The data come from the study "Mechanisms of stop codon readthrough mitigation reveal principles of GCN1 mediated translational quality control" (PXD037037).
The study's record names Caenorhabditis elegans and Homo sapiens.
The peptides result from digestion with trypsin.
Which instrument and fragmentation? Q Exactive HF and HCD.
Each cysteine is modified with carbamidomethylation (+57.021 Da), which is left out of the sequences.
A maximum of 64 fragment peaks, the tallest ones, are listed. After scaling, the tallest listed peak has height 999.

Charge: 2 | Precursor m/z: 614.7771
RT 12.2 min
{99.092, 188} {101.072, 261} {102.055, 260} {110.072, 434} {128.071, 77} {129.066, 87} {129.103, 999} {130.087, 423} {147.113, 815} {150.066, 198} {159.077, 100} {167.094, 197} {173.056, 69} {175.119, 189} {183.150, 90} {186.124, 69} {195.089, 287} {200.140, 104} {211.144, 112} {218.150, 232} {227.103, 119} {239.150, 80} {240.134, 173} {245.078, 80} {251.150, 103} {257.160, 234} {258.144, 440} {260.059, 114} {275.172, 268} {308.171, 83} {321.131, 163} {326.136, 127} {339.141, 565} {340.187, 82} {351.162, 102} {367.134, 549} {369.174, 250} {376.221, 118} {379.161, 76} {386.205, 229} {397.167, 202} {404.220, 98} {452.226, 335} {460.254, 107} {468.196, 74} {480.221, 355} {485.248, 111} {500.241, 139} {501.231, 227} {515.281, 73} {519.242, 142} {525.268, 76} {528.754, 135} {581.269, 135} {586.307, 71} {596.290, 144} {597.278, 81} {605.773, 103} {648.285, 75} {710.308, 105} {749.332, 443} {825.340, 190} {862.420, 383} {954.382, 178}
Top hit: GDGHLTEDEQK
ID confidence: 0.99
Mods: none
Molecular formula: C49H77N15O22
Monoisotopic mass: 1227.5368 Da
Error: +2.3 ppm
Bonds covered: 9 of 10
Species: Caenorhabditis elegans
Residues whose order the peaks leave open: G1-D2
Peak assignments: imm. Q = 101.072, imm. E = 102.055, imm. H = 110.072, y1-H2O = 129.103, y1-NH3 = 130.087, y1 = 147.113, int(GH-CO) = 167.094, b2 = 173.056, int(GH) = 195.089, int(ED) = 245.078, int(HL) = 251.150, y2-H2O = 257.160, y2-NH3 = 258.144, y2 = 275.172, int(GHL) = 308.171, a4 = 339.141, b4 = 367.134, y3-H2O = 386.205, a5 = 452.226, b5 = 480.221, y8(2+) = 500.241, y4-H2O = 501.231, y4 = 519.242, y9(2+) = 528.754, b6 = 581.269, prec-H2O(2+) = 605.773, y5 = 648.285, b7 = 710.308, y6 = 749.332, b8 = 825.340, y7 = 862.420, b9 = 954.382